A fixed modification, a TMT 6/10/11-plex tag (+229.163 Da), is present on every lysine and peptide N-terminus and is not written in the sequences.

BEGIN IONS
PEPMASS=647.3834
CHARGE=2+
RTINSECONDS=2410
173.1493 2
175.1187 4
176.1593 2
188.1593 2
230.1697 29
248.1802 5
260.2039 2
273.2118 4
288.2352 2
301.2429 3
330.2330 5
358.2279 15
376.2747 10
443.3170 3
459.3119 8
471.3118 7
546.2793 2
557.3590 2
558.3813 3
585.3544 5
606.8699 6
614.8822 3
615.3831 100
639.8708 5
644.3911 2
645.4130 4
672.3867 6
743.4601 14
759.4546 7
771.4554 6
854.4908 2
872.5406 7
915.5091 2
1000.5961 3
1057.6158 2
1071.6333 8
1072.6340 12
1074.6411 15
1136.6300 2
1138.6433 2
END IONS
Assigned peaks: {"y1+ +K": 376.2747, "b1+ +Q": 358.2279, "b2+ +L": 471.3118, "b3+ +N": 585.3544, "b4+ +S": 672.3867, "b5+ +V": 771.4554, "y2-CH4SO+": 459.3119, "y3-CH4SO+": 558.3813, "y4-CH4SO+": 645.4130, "y5-CH4SO+": 759.4546, "y6-CH4SO+": 872.5406, "b6-CH4SO+": 854.4908, "a1+": 330.2330, "a2+": 443.3170, "a3+": 557.3590, "a4+": 644.3911, "a5+": 743.4601, "precursor-CH4SO++": 615.3831, "intact tag": 230.1697}
Ranked matches:
- QLNSVM[Oxidation]K - 0.99
Modified residues: oxidation on M6 | Calculated monoisotopic mass: 1292.7528 Da | Error: -0.4 ppm | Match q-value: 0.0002 | Observed mass: 1292.752 Da | Order not fixed by the main ion series: none

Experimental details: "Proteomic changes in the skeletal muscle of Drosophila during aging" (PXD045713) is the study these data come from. The biological material was derived from Drosophila melanogaster. Sample conditions: run type: fraction series; strain: w1118; material: thorax (skeletal muscle), male; mixed conditions: age 1 week and 8 weeks; fraction: 1. Proteolysis: trypsin. How were the spectra acquired? On Orbitrap Fusion, using HCD.